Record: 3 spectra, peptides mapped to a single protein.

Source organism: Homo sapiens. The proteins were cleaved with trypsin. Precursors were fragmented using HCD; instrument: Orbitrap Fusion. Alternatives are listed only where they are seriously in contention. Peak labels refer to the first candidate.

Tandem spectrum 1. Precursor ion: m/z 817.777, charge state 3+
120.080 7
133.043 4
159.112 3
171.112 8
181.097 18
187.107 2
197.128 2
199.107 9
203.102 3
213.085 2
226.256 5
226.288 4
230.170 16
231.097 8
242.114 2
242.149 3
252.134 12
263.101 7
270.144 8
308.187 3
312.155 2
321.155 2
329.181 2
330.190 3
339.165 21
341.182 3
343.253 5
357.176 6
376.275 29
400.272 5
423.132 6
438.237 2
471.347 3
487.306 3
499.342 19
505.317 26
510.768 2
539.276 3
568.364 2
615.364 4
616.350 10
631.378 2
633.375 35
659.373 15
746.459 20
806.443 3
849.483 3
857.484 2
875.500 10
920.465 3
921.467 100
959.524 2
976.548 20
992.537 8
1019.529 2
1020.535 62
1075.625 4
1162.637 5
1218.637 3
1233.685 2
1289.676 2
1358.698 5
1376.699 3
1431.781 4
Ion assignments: 376.275 [y1] | 505.317 [y2] | 633.375 [y3] | 746.459 [y4] | 875.500 [y5] | 976.548 [y6] | 1075.625 [y7] | 1162.637 [y8] | 1233.685 [y9] | 1431.781 [y11] | 343.253 [b1] | 400.272 [b2] | 499.342 [b3] | 659.373 [b4] | 806.443 [b5] | 921.467 [b6] | 1020.535 [b7] | 1218.637 [b9] | 1289.676 [b10] | 1376.699 [b11] | 487.306 [y2-H2O] | 615.364 [y3-H2O] | 616.350 [y3-NH3] | 308.187 [y3-H2O^2] | 857.484 [y5-H2O] | 959.524 [y6-NH3] | 1358.698 [b11-H2O] | 471.347 [a3] | 631.378 [a4] | 992.537 [a7] | 159.112 [int. SV-CO] | 171.112 [int. PT-CO] | 181.097 [int. PT-H2O] | 187.107 [int. SV] | 197.128 [int. VP] | 199.107 [int. PT] | 203.102 [int. TE-CO] | 213.085 [int. TE-H2O] | 231.097 [int. TE] | 242.149 [int. IQ] | 252.134 [int. PTA-H2O] | 263.101 [int. FD] | 270.144 [int. PTA] | 312.155 [int. DVP] | 357.176 [int. PTAS] | 423.132 [int. C[Carbamidomethyl]FD] | 120.080 [imm(F)] | 133.043 [imm(C(cam))] | 230.170 [cleaved tag]
Top candidate: [TMT6plex]-LGVC[Carbamidomethyl]FDVPTASVTEIQEK[TMT6plex] - 99%

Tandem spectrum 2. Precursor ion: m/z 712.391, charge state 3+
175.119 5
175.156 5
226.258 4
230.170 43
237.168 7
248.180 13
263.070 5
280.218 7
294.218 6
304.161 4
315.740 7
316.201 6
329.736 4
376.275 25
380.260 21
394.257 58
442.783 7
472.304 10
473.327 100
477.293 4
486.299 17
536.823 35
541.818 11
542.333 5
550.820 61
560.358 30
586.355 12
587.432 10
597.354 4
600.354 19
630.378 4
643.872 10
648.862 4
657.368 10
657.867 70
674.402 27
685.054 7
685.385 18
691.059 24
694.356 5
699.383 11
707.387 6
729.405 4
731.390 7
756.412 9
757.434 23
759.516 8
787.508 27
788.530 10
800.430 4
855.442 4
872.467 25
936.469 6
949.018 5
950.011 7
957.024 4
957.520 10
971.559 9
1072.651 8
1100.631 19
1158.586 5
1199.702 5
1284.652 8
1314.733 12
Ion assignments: 376.275 [y1] | 473.327 [y2] | 237.168 [y2^2] | 560.358 [y3] | 674.402 [y4] | 936.469 [y6] | 587.432 [b1] | 294.218 [b1^2] | 329.736 [b2^2] | 787.508 [b3] | 394.257 [b3^2] | 442.783 [b4^2] | 486.299 [b5^2] | 1100.631 [b6] | 550.820 [b6^2] | 1199.702 [b7] | 600.354 [b7^2] | 1314.733 [b8] | 657.867 [b8^2] | 731.390 [b9^2] | 757.434 [y5-CH4SO] | 872.467 [y6-CH4SO] | 477.293 [b5-H2O^2] | 541.818 [b6-H2O^2] | 648.862 [b8-H2O^2] | 759.516 [a3] | 691.059 [precursor-CH4SO^3] | 263.070 [int. DM[Oxidation]] | 230.170 [cleaved tag]
Top candidate: [TMT6plex]-K[TMT6plex]AEPSEVDM[Oxidation]NSPK[TMT6plex] - 99%

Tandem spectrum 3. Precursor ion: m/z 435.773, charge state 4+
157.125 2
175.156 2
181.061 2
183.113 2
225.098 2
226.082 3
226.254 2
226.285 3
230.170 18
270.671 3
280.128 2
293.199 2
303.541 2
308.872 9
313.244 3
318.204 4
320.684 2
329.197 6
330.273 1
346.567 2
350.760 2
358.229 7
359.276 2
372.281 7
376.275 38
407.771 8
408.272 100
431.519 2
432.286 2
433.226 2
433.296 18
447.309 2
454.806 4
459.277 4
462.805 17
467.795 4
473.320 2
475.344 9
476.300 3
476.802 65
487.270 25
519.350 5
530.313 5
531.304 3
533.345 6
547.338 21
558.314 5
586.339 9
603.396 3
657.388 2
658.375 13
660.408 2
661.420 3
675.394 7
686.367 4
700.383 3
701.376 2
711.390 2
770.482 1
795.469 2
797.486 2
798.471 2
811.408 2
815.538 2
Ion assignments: 376.275 [y1] | 433.296 [y2] | 547.338 [y3] | 675.394 [y4] | 350.760 [b2^2] | 815.538 [b3] | 408.272 [b3^2] | 476.802 [b4^2] | 318.204 [b4^3] | 533.345 [b5^2] | 530.313 [y3-NH3] | 657.388 [y4-H2O] | 658.375 [y4-NH3] | 467.795 [b4-H2O^2] | 431.519 [precursor-NH3^4] | 230.170 [cleaved tag]
Top candidate: [TMT6plex]-IK[TMT6plex]DHIQNGK[TMT6plex] - 99%

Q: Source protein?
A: Nucleolar RNA helicase 2 (DDX21, Q9NR30).

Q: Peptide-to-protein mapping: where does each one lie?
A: KAEPSEVDMNSPK (61-73), IKDHIQNGK (319-327), LGVCFDVPTASVTEIQEK (679-696).

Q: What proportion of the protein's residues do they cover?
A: 40 of 783 residues covered (5%).